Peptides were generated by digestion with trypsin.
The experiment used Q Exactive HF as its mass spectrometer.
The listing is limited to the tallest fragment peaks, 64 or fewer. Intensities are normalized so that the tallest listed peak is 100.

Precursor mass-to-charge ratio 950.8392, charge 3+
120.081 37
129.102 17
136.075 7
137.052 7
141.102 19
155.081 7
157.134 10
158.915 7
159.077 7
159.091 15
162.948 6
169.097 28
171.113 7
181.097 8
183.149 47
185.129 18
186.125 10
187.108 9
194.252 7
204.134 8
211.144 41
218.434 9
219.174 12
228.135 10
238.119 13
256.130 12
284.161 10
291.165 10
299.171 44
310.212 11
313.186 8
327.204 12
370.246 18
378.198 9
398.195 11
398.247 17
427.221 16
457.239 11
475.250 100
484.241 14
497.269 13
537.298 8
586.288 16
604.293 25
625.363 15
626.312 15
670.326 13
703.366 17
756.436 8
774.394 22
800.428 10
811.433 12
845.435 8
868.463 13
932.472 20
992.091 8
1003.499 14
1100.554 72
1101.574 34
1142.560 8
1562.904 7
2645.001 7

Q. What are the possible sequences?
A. ALNVVGAWGPTIDFPIVPASAAVEPSSGK
How sure: confident, 99%
Other candidates: none

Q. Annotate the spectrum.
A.
120.081,imm(F)
129.102,y1-H2O
141.102,int. PA-CO
155.081,int. GP
157.134,a2
159.077,int. AS
159.091,imm(W)
169.097,int. PA
171.113,int. AV
183.149,int. PI-CO
185.129,b2
186.125,y2-H2O
187.108,y2-NH3
204.134,y2
211.144,int. PI
228.135,int. LN
238.119,int. GPT-H2O
256.130,int. GPT
291.165,y3
299.171,b3
310.212,int. PIV
313.186,int. NVV
327.204,int. LNV
370.246,a4
378.198,y4
398.247,b4
427.221,int. PTID
457.239,y5-H2O
475.250,y5
497.269,int. PASAAV
537.298,b6-NH3
586.288,y6-H2O
604.293,y6
625.363,b7
703.366,y7
774.394,y8
811.433,b8
845.435,y9
868.463,b9
932.472,y10
1003.499,y11
1100.554,y12

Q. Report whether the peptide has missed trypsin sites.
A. There are none.

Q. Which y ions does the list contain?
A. y2, y3, y4, y5, y6, y7, y8, y9, y10, y11 and y12.

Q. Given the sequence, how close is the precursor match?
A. The error is -0.2 ppm relative to the theoretical m/z of 950.8394.